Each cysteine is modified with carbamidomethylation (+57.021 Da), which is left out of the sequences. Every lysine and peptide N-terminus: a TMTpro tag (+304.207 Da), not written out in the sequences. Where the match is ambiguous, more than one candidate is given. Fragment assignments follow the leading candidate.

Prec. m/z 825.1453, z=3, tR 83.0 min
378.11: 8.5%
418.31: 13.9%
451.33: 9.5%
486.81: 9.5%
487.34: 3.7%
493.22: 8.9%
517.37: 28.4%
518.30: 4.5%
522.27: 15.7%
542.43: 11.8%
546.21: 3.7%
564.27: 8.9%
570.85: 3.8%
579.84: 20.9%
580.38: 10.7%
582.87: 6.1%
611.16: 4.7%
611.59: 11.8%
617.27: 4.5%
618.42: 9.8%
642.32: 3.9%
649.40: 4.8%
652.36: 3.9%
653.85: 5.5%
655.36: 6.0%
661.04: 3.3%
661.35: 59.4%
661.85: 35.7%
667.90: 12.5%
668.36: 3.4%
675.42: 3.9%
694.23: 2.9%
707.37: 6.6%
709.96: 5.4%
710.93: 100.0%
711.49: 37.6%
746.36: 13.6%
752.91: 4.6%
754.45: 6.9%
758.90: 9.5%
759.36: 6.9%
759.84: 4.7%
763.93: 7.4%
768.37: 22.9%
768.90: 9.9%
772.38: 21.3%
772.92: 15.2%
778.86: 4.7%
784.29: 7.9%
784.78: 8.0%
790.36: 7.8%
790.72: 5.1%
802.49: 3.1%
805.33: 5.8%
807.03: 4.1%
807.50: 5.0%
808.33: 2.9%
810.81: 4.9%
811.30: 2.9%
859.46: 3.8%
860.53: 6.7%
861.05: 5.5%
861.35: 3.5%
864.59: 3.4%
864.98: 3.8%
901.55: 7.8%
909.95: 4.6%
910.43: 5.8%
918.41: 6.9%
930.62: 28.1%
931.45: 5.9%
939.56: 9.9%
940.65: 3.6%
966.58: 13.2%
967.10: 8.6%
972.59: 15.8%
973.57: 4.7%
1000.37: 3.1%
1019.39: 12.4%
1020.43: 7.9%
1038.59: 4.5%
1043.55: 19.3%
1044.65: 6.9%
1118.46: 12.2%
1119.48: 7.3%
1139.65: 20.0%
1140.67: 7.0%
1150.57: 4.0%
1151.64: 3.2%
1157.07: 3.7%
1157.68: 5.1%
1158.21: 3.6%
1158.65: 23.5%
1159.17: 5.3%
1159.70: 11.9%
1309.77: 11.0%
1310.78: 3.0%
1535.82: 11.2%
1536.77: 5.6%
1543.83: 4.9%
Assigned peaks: y5 = 542.43, y7 +VL = 754.45, y7^2+ = 378.11, y9 +NA = 939.56, y10 +V = 1038.59, y11 +T = 1139.65, y13 +GI = 1309.77, y15 +PH = 1543.83, y15^2+ = 772.38, y17^2+ +LA = 864.59, b4 = 617.27, b5 +E = 746.36, b6 +L = 859.46, b7 +A = 930.62, b10^2+ +PHG = 611.59, b11^2+ +I = 667.90, b13^2+ +TV = 768.37, b15^2+ +NA = 860.53, b17^2+ +VL = 966.58, b19^2+ +PG = 1043.55, b13-18^2+ = 758.90, b7 isotope = 931.45, y9 isotope = 940.65, y11 isotope = 1140.67, y13 isotope = 1310.78
Putative IDs: {"GAALELAPHGITVNAVLPGNVR": "99%"}
Mods: only the fixed ones; Molecular formula: C104[13C]7H186N30[15N]2O31; Share of listed intensity explained: 26%; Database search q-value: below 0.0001; Source protein: 3-oxoacyl-[acyl-carrier protein] reductase (KY5_7689, A0A291QMF9); Protein positions: 172-193; Precursor neutral mass: 2472.414 Da; Stretches of unproven order: G1-L4, P8-H9, N14-A15, V16-L17, P18-G19, N20-R22

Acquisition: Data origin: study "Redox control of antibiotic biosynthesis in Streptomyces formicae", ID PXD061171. Source species: Streptomyces formicae. Proteins were proteolysed with trypsin. Spectra were recorded on Orbitrap Eclipse using CID fragmentation. Expect fragment mass errors of up to 0.5 m/z.